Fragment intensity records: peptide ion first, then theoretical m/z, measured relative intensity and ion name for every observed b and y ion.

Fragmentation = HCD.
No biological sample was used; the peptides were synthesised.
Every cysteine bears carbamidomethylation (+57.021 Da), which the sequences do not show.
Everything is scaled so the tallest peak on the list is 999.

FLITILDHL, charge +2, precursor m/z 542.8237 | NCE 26
- 937.572|86 (y8)
- 824.488|999 (y7)
- 711.404|654 (y6)
- 610.356|179 (y5)
- 497.272|146 (y4)
- 475.292|37 (b4)
- 412.747|48 (y7++)
- 384.188|73 (y3)
- 374.244|56 (b3)
- 269.161|94 (y2)
- 261.160|652 (b2)
- 132.102|26 (y1)

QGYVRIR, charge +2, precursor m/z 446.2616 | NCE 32
- 763.457|218 (y6)
- 717.404|224 (b6)
- 706.436|142 (y5)
- 604.320|351 (b5)
- 543.373|129 (y4)
- 448.219|26 (b4)
- 444.304|103 (y3)
- 382.232|187 (y6++)
- 359.206|87 (b6++)
- 353.722|148 (y5++)
- 349.151|131 (b3)
- 302.664|16 (b5++)
- 288.203|461 (y2)
- 272.190|67 (y4++)
- 186.087|163 (b2)
- 175.119|999 (y1)

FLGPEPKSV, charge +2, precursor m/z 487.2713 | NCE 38
- 826.467|56 (y8)
- 713.383|329 (y7)
- 656.361|72 (y6)
- 559.309|44 (y5)
- 544.277|6 (b5)
- 430.266|999 (y4)
- 357.195|9 (y7++)
- 333.213|149 (y3)
- 328.684|121 (y6++)
- 318.181|36 (b3)
- 261.160|175 (b2)
- 205.118|70 (y2)
- 118.086|37 (y1)

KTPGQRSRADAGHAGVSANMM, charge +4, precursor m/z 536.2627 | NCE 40
- 931.472|186 (b19++)
- 874.451|111 (b18++)
- 838.932|47 (b17++)
- 795.416|125 (b16++)
- 745.882|389 (b15++)
- 717.371|151 (b14++)
- 681.853|490 (b13++)
- 621.317|179 (b19+++)
- 613.323|239 (b12++)
- 583.303|173 (b18+++)
- 559.624|347 (b17+++)
- 549.294|190 (b10++)
- 530.613|242 (b16+++)
- 497.591|999 (b15+++)
- 478.583|285 (b14+++)
- 456.262|16 (b8++)
- 454.904|412 (b13+++)
- 281.099|162 (y2)
- 230.150|86 (b2)
- 150.058|745 (y1)

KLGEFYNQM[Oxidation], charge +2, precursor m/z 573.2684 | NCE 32
- 980.484|168 (b8)
- 852.425|380 (b7)
- 738.382|394 (b6)
- 718.286|26 (y5)
- 575.319|490 (b5)
- 571.218|46 (y4)
- 490.745|33 (b8++)
- 428.250|236 (b4)
- 426.716|39 (b7++)
- 408.155|139 (y3)
- 299.208|53 (b3)
- 294.112|188 (y2)
- 242.186|116 (b2)
- 166.053|999 (y1)

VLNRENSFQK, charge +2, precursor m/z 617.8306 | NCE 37
- 1135.585|98 (y9)
- 1088.548|354 (b9)
- 1022.501|272 (y8)
- 960.490|999 (b8)
- 813.421|999 (b7)
- 726.389|297 (b6)
- 612.346|166 (b5)
- 568.296|156 (y9++)
- 509.272|104 (y4)
- 483.304|171 (b4)
- 422.240|110 (y3)
- 407.214|68 (b7++)
- 275.171|187 (y2)
- 213.160|229 (b2)
- 147.113|656 (y1)

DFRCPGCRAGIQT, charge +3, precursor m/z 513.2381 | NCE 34
- 1177.499|7 (b10)
- 805.398|8 (y7)
- 733.309|11 (b6)
- 709.824|281 (b12++)
- 645.795|763 (b11++)
- 638.306|165 (y11++)
- 589.253|999 (b10++)
- 579.234|76 (b4)
- 560.742|38 (b9++)
- 525.224|110 (b8++)
- 447.173|7 (b7++)
- 419.204|65 (b3)
- 403.203|7 (y7++)
- 367.158|21 (b6++)
- 338.647|5 (b5++)
- 290.121|14 (b4++)
- 263.103|29 (b2)
- 248.124|30 (y2)
- 210.106|5 (b3++)
- 120.066|678 (y1)

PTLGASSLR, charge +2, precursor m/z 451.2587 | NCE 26
- 804.457|627 (y8)
- 703.410|999 (y7)
- 614.314|5 (b7)
- 590.326|736 (y6)
- 533.304|116 (y5)
- 462.267|123 (y4)
- 440.250|21 (b5)
- 402.732|18 (y8++)
- 375.235|34 (y3)
- 369.213|24 (b4)
- 352.208|19 (y7++)
- 312.192|47 (b3)
- 288.203|13 (y2)
- 199.108|375 (b2)
- 175.119|45 (y1)

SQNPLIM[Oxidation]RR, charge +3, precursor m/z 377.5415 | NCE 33
- 704.424|26 (y5)
- 591.340|46 (y4)
- 522.293|49 (y8++)
- 478.255|45 (y3)
- 458.263|629 (y7++)
- 401.242|999 (y6++)
- 352.715|154 (y5++)
- 331.220|90 (y2)
- 330.141|37 (b3)
- 296.173|108 (y4++)
- 239.631|18 (y3++)
- 216.098|745 (b2)
- 175.119|896 (y1)

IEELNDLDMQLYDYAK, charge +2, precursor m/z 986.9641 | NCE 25
- 1859.837|10 (y15)
- 1826.815|8 (b15)
- 1755.778|10 (b14)
- 1730.794|115 (y14)
- 1601.752|189 (y13)
- 1592.715|19 (b13)
- 1488.667|551 (y12)
- 1477.688|17 (b12)
- 1374.625|347 (y11)
- 1314.625|52 (b11)
- 1259.598|352 (y10)
- 1201.541|69 (b10)
- 1146.514|759 (y9)
- 1073.482|44 (b9)
- 1031.487|357 (y8)
- 942.441|100 (b8)
- 930.422|23 (y15++)
- 900.446|270 (y7)
- 865.901|93 (y14++)
- 827.415|89 (b7)
- 801.379|35 (y13++)
- 772.388|354 (y6)
- 744.837|21 (y12++)
- 714.330|257 (b6)
- 659.304|457 (y5)
- 599.304|96 (b5)
- 496.240|456 (y4)
- 485.261|240 (b4)
- 381.213|233 (y3)
- 372.177|999 (b3)
- 243.134|785 (b2)
- 218.150|209 (y2)
- 147.113|114 (y1)